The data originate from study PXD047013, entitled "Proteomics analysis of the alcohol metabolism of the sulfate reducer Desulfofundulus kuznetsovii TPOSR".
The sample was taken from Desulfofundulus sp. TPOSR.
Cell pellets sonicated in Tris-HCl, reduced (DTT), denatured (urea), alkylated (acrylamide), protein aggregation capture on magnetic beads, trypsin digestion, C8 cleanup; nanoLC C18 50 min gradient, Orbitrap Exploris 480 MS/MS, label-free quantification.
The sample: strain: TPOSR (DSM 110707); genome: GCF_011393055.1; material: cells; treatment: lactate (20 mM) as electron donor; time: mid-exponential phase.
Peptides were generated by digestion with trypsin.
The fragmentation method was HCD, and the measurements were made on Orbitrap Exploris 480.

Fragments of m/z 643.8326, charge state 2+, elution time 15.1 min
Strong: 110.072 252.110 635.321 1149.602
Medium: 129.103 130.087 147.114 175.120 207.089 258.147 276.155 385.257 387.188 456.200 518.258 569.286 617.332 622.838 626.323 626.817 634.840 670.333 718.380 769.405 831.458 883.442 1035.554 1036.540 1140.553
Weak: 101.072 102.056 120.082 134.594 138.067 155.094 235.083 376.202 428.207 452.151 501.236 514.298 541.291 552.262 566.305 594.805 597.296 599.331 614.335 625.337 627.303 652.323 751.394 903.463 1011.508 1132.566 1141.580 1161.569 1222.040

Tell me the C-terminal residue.
It is lysine (K).

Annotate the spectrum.
101.072 = Imm-Q, 102.056 = Imm-E, 110.072 = Imm-H, 120.082 = Imm-F, 129.103 = y1-H2O, 130.087 = y1-NH3, 147.114 = y1, 235.083 = b2-NH3, 252.110 = b2, 258.147 = y2-H2O, 276.155 = y2, 376.202 = b7-H2O++, 387.188 = y3-NH3, 428.207 = a4, 456.200 = b4, 501.236 = y4-NH3, 518.258 = y4, 541.291 = a5, 552.262 = b5-NH3, 566.305 = y10-H2O++, 569.286 = b5, 617.332 = y5, 635.321 = p-NH3++, 652.323 = b6-H2O, 670.333 = b6, 718.380 = y6, 751.394 = b7-H2O, 769.405 = b7, 831.458 = y7, 883.442 = b8, 1011.508 = b9, 1035.554 = y9, 1132.566 = y10-NH3, 1140.553 = b10, 1149.602 = y10

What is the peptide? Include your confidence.
HNGFITVNQEK
Match probability: 0.99

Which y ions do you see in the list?
y1, y2, y4, y5, y6, y7, y9 and y10.

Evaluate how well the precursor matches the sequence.
The theoretical m/z is 643.8280, which gives an error of +7.1 ppm.